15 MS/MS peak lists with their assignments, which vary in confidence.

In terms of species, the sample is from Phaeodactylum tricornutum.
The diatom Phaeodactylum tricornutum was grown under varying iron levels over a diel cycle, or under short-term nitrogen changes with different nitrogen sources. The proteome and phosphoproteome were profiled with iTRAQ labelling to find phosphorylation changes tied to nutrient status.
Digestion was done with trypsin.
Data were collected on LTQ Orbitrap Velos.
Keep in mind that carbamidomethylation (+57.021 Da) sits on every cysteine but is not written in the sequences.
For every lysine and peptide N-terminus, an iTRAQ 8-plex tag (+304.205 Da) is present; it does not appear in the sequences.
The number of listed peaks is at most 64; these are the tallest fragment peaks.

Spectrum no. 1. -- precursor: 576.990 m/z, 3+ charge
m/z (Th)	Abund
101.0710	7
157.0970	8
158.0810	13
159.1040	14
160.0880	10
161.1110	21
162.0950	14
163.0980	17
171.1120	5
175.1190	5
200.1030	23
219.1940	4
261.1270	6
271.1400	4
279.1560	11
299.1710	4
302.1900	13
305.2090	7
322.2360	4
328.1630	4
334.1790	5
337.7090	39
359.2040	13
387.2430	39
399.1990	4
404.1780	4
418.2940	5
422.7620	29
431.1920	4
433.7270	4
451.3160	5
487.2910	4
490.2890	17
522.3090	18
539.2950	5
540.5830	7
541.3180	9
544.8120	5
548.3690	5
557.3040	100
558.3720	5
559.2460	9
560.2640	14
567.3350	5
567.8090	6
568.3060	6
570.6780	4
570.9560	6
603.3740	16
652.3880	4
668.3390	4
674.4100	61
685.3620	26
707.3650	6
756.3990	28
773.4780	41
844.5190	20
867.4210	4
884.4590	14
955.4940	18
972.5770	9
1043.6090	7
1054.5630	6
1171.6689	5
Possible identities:
#1 ANLAVAQAQPTPSR selected as M+1: 99%
Mods: only the fixed ones | Share of listed intensity explained: 56% | Bonds covered: 10 of 13 | Order not fixed by the main ion series: A1-N2, P10-T11, P12-S13
Fragment assignments:
y1: 175.1190
y3: 359.2040
y5: 557.3040
y5^2+: 279.1560
y6: 685.3620
y7: 756.3990
y8: 884.4590
y9: 955.4940
y10: 1054.5630
b2: 490.2890
b3: 603.3740
b4: 674.4100
b5: 773.4780
b6: 844.5190
b7: 972.5770
b8: 1043.6090
b9: 1171.6689
y5-H2O: 539.2950
y6-NH3: 668.3390
y6-H2O^2+: 334.1790
y8-NH3: 867.4210
y8-H2O^2+: 433.7270
internal AV: 171.1120
internal AQ: 200.1030
internal AQA: 271.1400
internal NLA: 299.1710
internal QAQ: 328.1630
internal AQAQ: 399.1990
Imm-Q: 101.0710

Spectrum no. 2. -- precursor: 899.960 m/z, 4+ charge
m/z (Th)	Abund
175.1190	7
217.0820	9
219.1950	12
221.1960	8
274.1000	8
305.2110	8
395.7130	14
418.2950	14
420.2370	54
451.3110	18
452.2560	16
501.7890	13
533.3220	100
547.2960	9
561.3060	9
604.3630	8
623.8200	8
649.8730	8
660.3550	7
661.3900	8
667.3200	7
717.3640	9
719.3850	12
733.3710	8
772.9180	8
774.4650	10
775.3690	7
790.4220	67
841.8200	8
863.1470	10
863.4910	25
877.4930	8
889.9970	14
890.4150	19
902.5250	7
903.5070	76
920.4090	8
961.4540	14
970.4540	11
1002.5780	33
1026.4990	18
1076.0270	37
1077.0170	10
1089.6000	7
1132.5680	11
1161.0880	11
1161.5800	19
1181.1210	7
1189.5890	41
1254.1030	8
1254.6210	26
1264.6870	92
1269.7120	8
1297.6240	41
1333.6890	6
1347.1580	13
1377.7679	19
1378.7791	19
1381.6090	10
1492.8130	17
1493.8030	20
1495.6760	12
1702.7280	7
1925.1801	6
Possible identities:
#1 ALDDALVSEGGIVLVHPTCGPTQADDISGEVR selected as M+1: 98%
Mods: only the fixed ones | Share of listed intensity explained: 41% | Bonds covered: 16 of 31 | Order not fixed by the main ion series: A1-D3, L14-V15, H16-Q23, I27-V31
Fragment assignments:
y1: 175.1190
y6: 660.3550
y8: 890.4150
y9: 961.4540
y17^2+: 920.4090
y19^2+: 1026.4990
y20^2+: 1076.0270
y21^2+: 1132.5680
y22^2+: 1161.0880
y23^2+: 1189.5890
y24^2+: 1254.1030
y25^2+: 1297.6240
y26^2+: 1347.1580
b3: 604.3630
b4: 719.3850
b5: 790.4220
b6: 903.5070
b7: 1002.5780
b8: 1089.6000
internal SEG: 274.1000
tag ion: 305.2110
y22^2+ iso1: 1161.5800

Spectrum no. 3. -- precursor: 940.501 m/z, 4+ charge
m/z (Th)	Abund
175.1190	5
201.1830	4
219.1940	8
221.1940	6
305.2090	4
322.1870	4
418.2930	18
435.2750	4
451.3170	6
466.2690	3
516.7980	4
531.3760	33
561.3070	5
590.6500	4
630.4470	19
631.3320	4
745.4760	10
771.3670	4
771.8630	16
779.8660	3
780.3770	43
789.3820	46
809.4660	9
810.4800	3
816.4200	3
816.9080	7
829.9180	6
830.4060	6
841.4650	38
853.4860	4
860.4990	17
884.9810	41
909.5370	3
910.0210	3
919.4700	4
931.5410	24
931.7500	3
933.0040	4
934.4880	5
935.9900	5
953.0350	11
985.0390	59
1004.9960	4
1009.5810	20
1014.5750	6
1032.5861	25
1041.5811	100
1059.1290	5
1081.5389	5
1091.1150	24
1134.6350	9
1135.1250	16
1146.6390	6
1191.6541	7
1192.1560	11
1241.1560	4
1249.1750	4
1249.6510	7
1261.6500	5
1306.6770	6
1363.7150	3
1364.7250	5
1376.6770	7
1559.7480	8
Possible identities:
#1 LIVDDATNDDNSVISLSPAKM[Oxidation]EQLELFR selected as M+1: 98%
Mods: oxidation on M21 | Share of listed intensity explained: 70% | Bonds covered: 21 of 27 | Order not fixed by the main ion series: S15-L16, P18-K20, E22-E25
Fragment assignments:
y1: 175.1190
y2: 322.1870
y3: 435.2750
y7: 934.4880
y8: 1081.5389
y11^2+: 841.4650
y11^3+: 561.3070
y12^2+: 884.9810
y14^2+: 985.0390
y15^2+: 1041.5811
y16^2+: 1091.1150
y17^2+: 1134.6350
y18^2+: 1191.6541
y19^2+: 1249.1750
y20^2+: 1306.6770
y21^2+: 1363.7150
b1: 418.2930
b2: 531.3760
b3: 630.4470
b4: 745.4760
b5: 860.4990
b6: 931.5410
b7: 1032.5861
b8: 1146.6390
b9: 1261.6500
b10: 1376.6770
y11-CH4SO^2+: 809.4660
y13-NH3^2+: 933.0040
y14-CH4SO^2+: 953.0350
y15-CH4SO^2+: 1009.5810
b7-H2O: 1014.5750
b12-H2O: 1559.7480
precursor-NH3^4+: 935.9900
y18^2+ iso1: 1192.1560

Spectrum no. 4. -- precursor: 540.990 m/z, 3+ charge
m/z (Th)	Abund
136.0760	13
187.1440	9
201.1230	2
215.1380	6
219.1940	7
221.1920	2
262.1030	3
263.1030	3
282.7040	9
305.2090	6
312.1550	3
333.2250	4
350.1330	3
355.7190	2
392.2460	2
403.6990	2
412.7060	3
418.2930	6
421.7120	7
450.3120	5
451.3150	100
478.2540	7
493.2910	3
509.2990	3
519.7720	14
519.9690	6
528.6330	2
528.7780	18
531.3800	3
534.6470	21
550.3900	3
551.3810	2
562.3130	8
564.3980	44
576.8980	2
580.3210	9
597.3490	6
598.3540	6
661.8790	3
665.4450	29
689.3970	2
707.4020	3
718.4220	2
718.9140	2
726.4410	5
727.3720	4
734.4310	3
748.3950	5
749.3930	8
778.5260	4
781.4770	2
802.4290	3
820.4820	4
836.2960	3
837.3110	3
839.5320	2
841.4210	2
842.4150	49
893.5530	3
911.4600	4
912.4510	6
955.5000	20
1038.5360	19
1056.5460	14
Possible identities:
#1 STSFDLTIK selected as M+1: 99%
Mods: only the fixed ones | Share of listed intensity explained: 65% | Bonds covered: 8 of 8 | Order not fixed by the main ion series: none
Fragment assignments:
y1: 451.3150
y2: 564.3980
y2^2+: 282.7040
y3: 665.4450
y3^2+: 333.2250
y4: 778.5260
y5: 893.5530
b1: 392.2460
b2: 493.2910
b3: 580.3210
b5: 842.4150
b6: 955.5000
b7: 1056.5460
b3-H2O: 562.3130
b7-H2O: 1038.5360
precursor-H2O^3+: 534.6470
internal LT-CO: 187.1440
internal LT: 215.1380
internal FD: 263.1030
internal SFD: 350.1330
tag ion: 305.2090

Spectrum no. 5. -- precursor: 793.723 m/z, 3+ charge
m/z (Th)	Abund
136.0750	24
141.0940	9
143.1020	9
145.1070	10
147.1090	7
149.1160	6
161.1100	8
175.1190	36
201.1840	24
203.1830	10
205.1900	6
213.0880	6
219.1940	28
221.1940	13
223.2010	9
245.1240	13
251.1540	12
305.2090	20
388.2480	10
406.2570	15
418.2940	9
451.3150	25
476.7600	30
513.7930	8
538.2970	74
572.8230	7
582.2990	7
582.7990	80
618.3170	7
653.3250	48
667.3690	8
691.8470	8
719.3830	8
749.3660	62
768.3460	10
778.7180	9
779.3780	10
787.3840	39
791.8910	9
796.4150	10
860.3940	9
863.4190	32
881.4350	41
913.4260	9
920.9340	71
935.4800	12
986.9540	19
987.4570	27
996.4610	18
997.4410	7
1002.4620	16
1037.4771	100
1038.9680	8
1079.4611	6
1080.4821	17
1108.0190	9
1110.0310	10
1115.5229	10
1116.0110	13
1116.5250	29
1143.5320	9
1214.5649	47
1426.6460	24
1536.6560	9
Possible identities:
#1 TFNERPDAFDIDDYISR selected as M+1: 99%
Mods: only the fixed ones | Share of listed intensity explained: 62% | Bonds covered: 14 of 16 | Order not fixed by the main ion series: P6-D7, I15-S16
Fragment assignments:
y1: 175.1190
y4: 538.2970
y5: 653.3250
y6: 768.3460
y7: 881.4350
y8: 996.4610
y9: 1143.5320
y10: 1214.5649
y12: 1426.6460
y15^2+: 913.4260
y16^2+: 986.9540
b1: 406.2570
b3: 667.3690
b4: 796.4150
b5^2+: 476.7600
b7^2+: 582.7990
b8^2+: 618.3170
b9^2+: 691.8470
b10^2+: 749.3660
b12^2+: 863.4190
b13^2+: 920.9340
b14^2+: 1002.4620
y2-NH3: 245.1240
b4-NH3: 779.3780
b5-NH3: 935.4800
precursor-H2O^3+: 787.3840
internal PD: 213.0880
Imm-Y: 136.0750
y16^2+ iso1: 987.4570

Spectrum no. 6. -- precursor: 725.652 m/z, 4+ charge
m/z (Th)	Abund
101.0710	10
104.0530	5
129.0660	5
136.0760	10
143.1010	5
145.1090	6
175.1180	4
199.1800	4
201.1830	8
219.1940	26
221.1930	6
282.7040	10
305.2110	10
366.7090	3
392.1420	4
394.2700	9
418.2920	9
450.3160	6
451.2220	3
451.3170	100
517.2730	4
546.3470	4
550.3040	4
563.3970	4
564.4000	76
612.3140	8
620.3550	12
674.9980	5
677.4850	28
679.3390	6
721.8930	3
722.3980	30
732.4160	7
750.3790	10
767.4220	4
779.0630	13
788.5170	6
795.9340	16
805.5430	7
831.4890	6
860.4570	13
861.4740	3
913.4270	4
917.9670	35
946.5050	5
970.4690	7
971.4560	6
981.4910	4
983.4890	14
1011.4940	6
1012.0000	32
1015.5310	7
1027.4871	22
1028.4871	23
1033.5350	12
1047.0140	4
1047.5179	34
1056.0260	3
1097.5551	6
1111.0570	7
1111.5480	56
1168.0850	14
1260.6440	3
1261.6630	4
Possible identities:
#1 SIDFEDKFEDMGAQLIK selected as M+1: 99%
Mods: only the fixed ones | Share of listed intensity explained: 64% | Bonds covered: 13 of 16 | Order not fixed by the main ion series: S1-D3, E5-D6
Fragment assignments:
y1: 451.3170
y2: 564.4000
y2^2+: 282.7040
y3: 677.4850
y4: 805.5430
b3: 620.3550
b4: 767.4220
b6: 1011.4940
b7^2+: 722.3980
b8^2+: 795.9340
b9^2+: 860.4570
b10^2+: 917.9670
b11^2+: 983.4890
b12^2+: 1012.0000
b13^2+: 1047.5179
b14^2+: 1111.5480
b15^2+: 1168.0850
y4-NH3: 788.5170
internal GA: 129.0660
internal DFE: 392.1420
Imm-Q: 101.0710
Imm-M: 104.0530
tag ion: 305.2110

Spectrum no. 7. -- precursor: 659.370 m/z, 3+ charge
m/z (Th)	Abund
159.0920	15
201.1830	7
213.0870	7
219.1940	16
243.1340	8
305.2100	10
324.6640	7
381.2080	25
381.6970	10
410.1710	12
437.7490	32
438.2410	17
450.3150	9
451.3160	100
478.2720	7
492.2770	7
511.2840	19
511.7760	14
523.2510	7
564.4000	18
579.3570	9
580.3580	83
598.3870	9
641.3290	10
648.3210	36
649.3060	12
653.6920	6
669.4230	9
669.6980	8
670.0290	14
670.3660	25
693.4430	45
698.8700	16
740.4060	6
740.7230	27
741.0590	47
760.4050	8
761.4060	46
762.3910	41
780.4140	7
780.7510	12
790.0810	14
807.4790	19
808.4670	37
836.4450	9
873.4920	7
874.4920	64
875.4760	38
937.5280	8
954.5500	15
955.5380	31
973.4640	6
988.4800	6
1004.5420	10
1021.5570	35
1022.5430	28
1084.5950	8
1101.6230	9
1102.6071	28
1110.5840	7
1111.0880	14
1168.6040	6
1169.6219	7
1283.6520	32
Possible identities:
#1 DNNILFFN[Deamidated]LEK: 95%
Mods: deamidation on N8 | Share of listed intensity explained: 48% | Bonds covered: 8 of 10 | Order not fixed by the main ion series: D1-N3
Fragment assignments:
y1: 451.3160
y2: 580.3580
y3: 693.4430
y4: 808.4670
y5: 955.5380
y5^2+: 478.2720
y6: 1102.6071
b3: 648.3210
b4: 761.4060
b5: 874.4920
b6: 1021.5570
b8: 1283.6520
y5-H2O: 937.5280
y6-H2O: 1084.5950
precursor-NH3^3+: 653.6920
internal LE: 243.1340
internal FFN[Deamidated]: 410.1710
internal LFFN[Deamidated]: 523.2510
tag ion: 305.2100

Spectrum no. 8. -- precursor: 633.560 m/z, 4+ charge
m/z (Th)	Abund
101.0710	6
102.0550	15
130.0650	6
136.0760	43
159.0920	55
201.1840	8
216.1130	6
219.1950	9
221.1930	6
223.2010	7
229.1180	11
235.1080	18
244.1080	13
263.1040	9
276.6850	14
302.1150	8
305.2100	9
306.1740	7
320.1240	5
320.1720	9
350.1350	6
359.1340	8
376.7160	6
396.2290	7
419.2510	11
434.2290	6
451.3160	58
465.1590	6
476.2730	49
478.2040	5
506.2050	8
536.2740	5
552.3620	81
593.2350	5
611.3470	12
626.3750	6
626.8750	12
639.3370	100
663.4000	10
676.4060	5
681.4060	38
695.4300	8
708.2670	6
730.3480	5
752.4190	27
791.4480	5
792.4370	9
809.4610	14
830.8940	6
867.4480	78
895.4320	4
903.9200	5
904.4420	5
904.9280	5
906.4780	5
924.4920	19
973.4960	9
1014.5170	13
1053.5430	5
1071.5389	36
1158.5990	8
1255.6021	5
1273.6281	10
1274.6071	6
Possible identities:
#1 NGYIDFGWDSFDQETK selected as M+1: 99%
Mods: only the fixed ones | Share of listed intensity explained: 82% | Bonds covered: 15 of 15 | Order not fixed by the main ion series: none
Fragment assignments:
y1: 451.3160
y2: 552.3620
y2^2+: 276.6850
y3: 681.4060
y4: 809.4610
y5: 924.4920
y6^2+: 536.2740
y7: 1158.5990
y8: 1273.6281
y9^2+: 730.3480
b1: 419.2510
b2: 476.2730
b3: 639.3370
b4: 752.4190
b5: 867.4480
b6: 1014.5170
b7: 1071.5389
y3-H2O: 663.4000
y4-H2O: 791.4480
y4-NH3: 792.4370
y4-H2O^2+: 396.2290
y5-H2O: 906.4780
y8-H2O: 1255.6021
a3: 611.3470
internal GW-CO: 216.1130
internal ID: 229.1180
internal SF: 235.1080
internal GW: 244.1080
internal DFG: 320.1240
internal DSF: 350.1350
internal GWD: 359.1340
internal DSFD: 465.1590
Imm-Q: 101.0710
Imm-E: 102.0550
Imm-Y: 136.0760
Imm-W: 159.0920
tag ion: 305.2100

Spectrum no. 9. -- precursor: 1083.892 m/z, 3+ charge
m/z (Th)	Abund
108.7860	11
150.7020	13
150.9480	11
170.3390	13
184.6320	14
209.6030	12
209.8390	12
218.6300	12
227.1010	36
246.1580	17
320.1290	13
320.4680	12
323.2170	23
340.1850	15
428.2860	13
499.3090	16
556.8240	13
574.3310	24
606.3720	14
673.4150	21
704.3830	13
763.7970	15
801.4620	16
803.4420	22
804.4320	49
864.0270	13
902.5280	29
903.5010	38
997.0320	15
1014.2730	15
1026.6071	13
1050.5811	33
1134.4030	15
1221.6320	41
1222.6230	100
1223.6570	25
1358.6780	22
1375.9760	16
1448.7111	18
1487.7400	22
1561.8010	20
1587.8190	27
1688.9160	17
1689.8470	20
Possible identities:
#1 AAEQ[Deamidated]VVFGDPEITTGASNDLQQVTNIAR: 35%
Fragment assignments:
y2: 246.1580
y5: 574.3310
y7: 801.4620
y12: 1358.6780
y15: 1587.8190
b5: 804.4320
b6: 903.5010
b7: 1050.5811
b9: 1222.6230
b11: 1448.7111
b12: 1561.8010
internal PEI: 340.1850

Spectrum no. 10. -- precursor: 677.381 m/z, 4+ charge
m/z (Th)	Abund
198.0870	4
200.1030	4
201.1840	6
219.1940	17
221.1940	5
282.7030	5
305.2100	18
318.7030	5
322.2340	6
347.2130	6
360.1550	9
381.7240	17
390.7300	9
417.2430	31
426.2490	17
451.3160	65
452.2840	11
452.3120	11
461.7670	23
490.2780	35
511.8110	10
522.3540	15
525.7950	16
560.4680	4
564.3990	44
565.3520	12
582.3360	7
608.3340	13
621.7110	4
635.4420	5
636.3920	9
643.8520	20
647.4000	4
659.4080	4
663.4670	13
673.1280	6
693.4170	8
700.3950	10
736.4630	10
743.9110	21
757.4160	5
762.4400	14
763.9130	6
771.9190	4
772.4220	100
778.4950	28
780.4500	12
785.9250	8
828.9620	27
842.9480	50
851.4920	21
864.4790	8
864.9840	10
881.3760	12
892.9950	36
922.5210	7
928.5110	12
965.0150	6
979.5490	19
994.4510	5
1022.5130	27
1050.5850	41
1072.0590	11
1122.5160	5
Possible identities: no reliable match

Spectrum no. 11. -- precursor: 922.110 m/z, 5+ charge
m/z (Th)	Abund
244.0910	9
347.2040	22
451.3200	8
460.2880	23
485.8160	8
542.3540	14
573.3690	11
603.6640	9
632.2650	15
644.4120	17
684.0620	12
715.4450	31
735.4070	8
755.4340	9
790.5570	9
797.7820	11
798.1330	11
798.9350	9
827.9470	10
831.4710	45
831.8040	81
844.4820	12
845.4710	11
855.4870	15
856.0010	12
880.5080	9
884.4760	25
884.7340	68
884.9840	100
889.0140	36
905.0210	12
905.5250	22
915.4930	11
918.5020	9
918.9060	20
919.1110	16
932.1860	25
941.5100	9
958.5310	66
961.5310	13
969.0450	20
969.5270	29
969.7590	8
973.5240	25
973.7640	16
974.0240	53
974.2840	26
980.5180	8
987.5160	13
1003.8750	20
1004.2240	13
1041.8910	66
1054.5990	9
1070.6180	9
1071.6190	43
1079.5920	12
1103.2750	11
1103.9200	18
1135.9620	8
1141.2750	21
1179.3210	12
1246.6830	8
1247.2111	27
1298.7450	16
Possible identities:
#1 NKPFAEDVSLVQLANRTPGFSGADLANLLNEAAILATR selected as M+1: 65%
#2 NKPFAEDVSLVQLAN[Deamidated]RTPGFSGADLANLLNEAAILATR: 30%
A deamidated peptide is hard to tell from a heavier isotope of the unmodified one.
Fragment assignments (best match):
y3: 347.2040
y4: 460.2880
y5: 573.3690
y6: 644.4120
y7: 715.4450
y8: 844.4820
y9: 958.5310
y10: 1071.6190
y12: 1298.7450
y19^2+: 980.5180
y29^3+: 1003.8750
b8^2+: 755.4340
b9^2+: 798.9350
b10^2+: 855.4870
b11^2+: 905.0210
b12^2+: 969.0450
b16^3+: 797.7820
b17^2+: 1246.6830
b17^3+: 831.4710
b24^3+: 1041.8910
b25^3+: 1079.5920
b26^3+: 1103.2750
b27^3+: 1141.2750
y9-NH3: 941.5100
y10-NH3: 1054.5990
precursor-NH3^5+: 918.5020
internal GAD: 244.0910
b17^3+ iso1: 831.8040
b11^2+ iso1: 905.5250

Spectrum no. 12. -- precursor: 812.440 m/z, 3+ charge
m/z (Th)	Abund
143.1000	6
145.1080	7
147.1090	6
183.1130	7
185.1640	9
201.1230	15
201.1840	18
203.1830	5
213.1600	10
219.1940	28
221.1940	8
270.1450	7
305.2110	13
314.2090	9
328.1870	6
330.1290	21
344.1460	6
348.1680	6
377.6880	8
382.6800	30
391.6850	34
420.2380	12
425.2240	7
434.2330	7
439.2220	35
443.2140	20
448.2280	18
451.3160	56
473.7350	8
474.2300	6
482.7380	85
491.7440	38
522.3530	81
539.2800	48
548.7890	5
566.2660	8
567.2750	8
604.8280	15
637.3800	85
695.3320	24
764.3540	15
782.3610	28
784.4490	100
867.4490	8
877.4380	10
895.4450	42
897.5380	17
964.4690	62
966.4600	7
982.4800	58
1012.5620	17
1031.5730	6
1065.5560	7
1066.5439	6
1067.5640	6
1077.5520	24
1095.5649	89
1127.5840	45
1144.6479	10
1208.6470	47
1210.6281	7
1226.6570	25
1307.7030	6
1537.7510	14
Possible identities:
#1 DM[Oxidation]QSISLLVDDLFDAK selected as M+1: 99%
Mods: oxidation on M2 | Share of listed intensity explained: 72% | Bonds covered: 15 of 15 | Order not fixed by the main ion series: none
Fragment assignments:
y1: 451.3160
y2: 522.3530
y3: 637.3800
y4: 784.4490
y5: 897.5380
y6: 1012.5620
y7: 1127.5840
y8: 1226.6570
b1: 420.2380
b2: 567.2750
b3: 695.3320
b4: 782.3610
b5: 895.4450
b6: 982.4800
b7: 1095.5649
b8: 1208.6470
b9: 1307.7030
b11: 1537.7510
y8-H2O^2+: 604.8280
b4-H2O: 764.3540
b5-H2O: 877.4380
b6-H2O: 964.4690
b7-H2O: 1077.5520
b8-CH4SO: 1144.6479
a2: 539.2800
a5: 867.4490
a7: 1067.5640
internal SI-H2O: 183.1130
internal LV-CO: 185.1640
internal SI: 201.1230
internal LV: 213.1600
internal ISL: 314.2090
internal LVD: 328.1870
internal VDD: 330.1290
internal DDL: 344.1460
internal LVDD: 443.2140
tag ion: 305.2110

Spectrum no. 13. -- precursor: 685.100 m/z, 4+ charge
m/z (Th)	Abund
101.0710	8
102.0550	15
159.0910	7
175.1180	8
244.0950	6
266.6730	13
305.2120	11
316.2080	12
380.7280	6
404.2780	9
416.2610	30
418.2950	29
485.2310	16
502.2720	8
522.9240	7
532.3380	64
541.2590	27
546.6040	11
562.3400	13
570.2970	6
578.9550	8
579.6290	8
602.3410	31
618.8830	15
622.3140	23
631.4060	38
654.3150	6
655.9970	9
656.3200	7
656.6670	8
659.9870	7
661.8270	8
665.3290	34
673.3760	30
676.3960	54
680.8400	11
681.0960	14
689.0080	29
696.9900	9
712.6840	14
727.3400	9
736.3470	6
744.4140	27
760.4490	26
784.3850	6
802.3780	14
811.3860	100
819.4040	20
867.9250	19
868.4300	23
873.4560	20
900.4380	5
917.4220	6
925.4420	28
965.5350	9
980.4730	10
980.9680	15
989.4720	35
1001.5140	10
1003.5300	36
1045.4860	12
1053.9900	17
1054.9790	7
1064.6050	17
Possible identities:
#1 INVEQDLPSDLAVQEAAWGLAR with a calcium ion in place of two protons (+37.947 Da); the site is not settled: 90%
Fragment assignments:
y1: 175.1180
y4: 416.2610
y5: 602.3410
y6: 673.3760
y7: 744.4140
y8: 873.4560
y9: 1001.5140
y15^2+: 811.3860
y16^2+: 867.9250
y17^2+: 925.4420
y18^2+: 989.4720
y19^2+: 1053.9900
b1: 418.2950
b2: 532.3380
b3: 631.4060
b4: 760.4490
b6: 1003.5300
y15-H2O^2+: 802.3780
y19-NH3^2+: 1045.4860
precursor-NH3^4+: 680.8400
Imm-Q: 101.0710
Imm-E: 102.0550
Imm-W: 159.0910
tag ion: 305.2120
precursor-NH3^4+ iso1: 681.0960
y16^2+ iso1: 868.4300

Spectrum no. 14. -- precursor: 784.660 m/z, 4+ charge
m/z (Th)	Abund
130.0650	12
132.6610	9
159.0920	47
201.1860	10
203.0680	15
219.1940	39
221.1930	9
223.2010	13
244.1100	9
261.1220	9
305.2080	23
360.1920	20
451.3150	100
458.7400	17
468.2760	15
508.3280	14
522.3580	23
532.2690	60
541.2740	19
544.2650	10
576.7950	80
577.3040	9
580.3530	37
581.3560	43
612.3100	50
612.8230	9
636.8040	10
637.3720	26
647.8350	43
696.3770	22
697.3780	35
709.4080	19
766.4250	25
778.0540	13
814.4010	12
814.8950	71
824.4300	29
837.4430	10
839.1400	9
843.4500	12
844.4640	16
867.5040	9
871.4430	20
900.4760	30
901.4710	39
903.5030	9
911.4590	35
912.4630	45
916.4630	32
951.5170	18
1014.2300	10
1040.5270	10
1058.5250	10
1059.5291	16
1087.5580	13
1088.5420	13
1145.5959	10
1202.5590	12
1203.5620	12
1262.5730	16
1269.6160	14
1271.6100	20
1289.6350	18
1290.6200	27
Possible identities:
#1 AEAEGATFAAAVLPYVASCNAEDAK selected as M+1: 90%
Mods: only the fixed ones | Share of listed intensity explained: 28% | Bonds covered: 8 of 24 | Order not fixed by the main ion series: A1-V12, P14-V16, A17-C19, N20-A21
Fragment assignments:
y1: 451.3150
y2: 522.3580
y3: 637.3720
y4: 766.4250
y6: 951.5170
y9: 1269.6160
y12^2+: 814.8950
y13^2+: 871.4430
y14-NH3^2+: 912.4630
y22-NH3^2+: 1271.6100
b7-H2O: 916.4630
internal PYV: 360.1920

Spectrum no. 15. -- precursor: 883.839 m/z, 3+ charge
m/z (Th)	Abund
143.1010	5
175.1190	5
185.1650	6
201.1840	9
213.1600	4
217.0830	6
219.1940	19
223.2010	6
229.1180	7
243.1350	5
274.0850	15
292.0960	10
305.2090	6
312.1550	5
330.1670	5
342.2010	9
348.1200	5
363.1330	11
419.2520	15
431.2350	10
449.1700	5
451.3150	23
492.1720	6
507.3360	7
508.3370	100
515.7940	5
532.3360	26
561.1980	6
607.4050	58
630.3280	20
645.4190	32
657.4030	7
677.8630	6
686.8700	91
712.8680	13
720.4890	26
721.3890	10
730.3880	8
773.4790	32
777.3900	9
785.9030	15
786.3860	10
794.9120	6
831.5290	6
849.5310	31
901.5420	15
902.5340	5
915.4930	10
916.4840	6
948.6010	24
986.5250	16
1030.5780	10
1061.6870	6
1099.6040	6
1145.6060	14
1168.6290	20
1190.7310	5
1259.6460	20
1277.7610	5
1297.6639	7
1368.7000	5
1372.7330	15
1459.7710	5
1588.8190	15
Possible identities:
#1 NILQQEDNLSEIVQ[Deamidated]LVGK: 99%
Mods: deamidation on Q14 | Share of listed intensity explained: 57% | Bonds covered: 17 of 17 | Order not fixed by the main ion series: none
Fragment assignments:
y1: 451.3150
y2: 508.3370
y3: 607.4050
y4: 720.4890
y5: 849.5310
y6: 948.6010
y7: 1061.6870
y8: 1190.7310
y9: 1277.7610
b1: 419.2520
b2: 532.3360
b3: 645.4190
b4: 773.4790
b5: 901.5420
b6: 1030.5780
b7: 1145.6060
b8: 1259.6460
b9: 1372.7330
b10: 1459.7710
b11: 1588.8190
internal IV-CO: 185.1650
internal IV: 213.1600
internal SE: 217.0830
internal VQ[Deamidated]: 229.1180
internal EI: 243.1350
internal LSE-H2O: 312.1550
internal LSE: 330.1670
internal EIV: 342.2010
tag ion: 305.2090